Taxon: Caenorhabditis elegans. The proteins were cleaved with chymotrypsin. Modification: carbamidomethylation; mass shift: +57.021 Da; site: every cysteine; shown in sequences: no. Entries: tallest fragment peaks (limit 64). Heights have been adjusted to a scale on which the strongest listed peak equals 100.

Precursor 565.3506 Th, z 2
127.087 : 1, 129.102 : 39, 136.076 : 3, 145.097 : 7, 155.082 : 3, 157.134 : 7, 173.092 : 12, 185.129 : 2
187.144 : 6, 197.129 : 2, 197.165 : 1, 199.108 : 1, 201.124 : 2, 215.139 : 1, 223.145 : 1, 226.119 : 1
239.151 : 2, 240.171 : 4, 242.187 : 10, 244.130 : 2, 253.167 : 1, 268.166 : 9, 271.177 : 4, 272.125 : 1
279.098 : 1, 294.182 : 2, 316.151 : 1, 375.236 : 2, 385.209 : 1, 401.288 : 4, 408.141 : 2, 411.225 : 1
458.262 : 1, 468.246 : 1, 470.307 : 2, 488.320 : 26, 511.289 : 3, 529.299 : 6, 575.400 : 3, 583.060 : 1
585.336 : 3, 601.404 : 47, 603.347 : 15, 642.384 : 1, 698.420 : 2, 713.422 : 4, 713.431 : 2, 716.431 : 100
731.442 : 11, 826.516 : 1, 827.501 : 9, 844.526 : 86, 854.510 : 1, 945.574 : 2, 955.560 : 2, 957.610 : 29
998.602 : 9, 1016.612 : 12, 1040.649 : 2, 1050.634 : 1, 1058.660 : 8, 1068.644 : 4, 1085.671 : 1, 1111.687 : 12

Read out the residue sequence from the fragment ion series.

A neutral mass of 1128.687 Da follows from the precursor at m/z 565.3506 with charge 2+.

y ladder, read from the C-terminal end, beginning with water plus a proton (19.018):
y ion 401.288: +382.270 = an unassigned stretch
y ion 488.320: +87.032 = S
y ion 601.404: +113.084 = L/I
y ion 716.431: +115.027 = D
y ion 844.526: +128.095 = K
y ion 957.610: +113.084 = L/I
y ion 1058.660: +101.050 = T
Delta mass, final y ion to intact peptide (MH+): 71.03 = A

b series (read from the N-terminus; start 1.007, a proton):
b2 173.092: +172.085 = a gap that fits A + T (order open)
b ion 529.299: +356.207 = an unassigned stretch
b ion 642.384: +113.085 = L/I
b ion 998.602: +356.218 = an unassigned stretch
Taking water and the last b ion from MH+ leaves 113.08 = L/I

Given the precursor mass, the b ion at 998.602 and the y ion at 401.288 break bonds that are 269.19 apart: a gap that fits L/I + R (order open)

Result: ATLKDLS[269.19 Da]L, incomplete where a mass is shown. Mass does not tell L from I, so L stands for either.

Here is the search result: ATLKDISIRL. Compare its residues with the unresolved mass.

269.19 Da is IR, whose residues add up to 269.185.
The peptide's calculated mass is 1128.687 Da.

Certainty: firm, 99%
Annotated peaks: a2 at 145.097 | b2-H2O at 155.082 | b2 at 173.092 | TL-CO internal at 187.144 | TL-H2O internal at 197.129 | IS internal at 201.124 | TL internal at 215.139 | LK internal at 242.187 | KD internal at 244.130 | b3-H2O at 268.166 | y2-NH3 at 271.177 | DIS internal at 316.151 | y3 at 401.288 | TLKD internal at 458.262 | y4-H2O at 470.307 | y4 at 488.320 | b5-H2O at 511.289 | b5 at 529.299 | y5 at 601.404 | b6 at 642.384 | y6-H2O at 698.420 | y6 at 716.431 | y7-H2O at 826.516 | y7-NH3 at 827.501 | y7 at 844.526 | y8 at 957.610 | b9 at 998.602 | y9-H2O at 1040.649 | y9 at 1058.660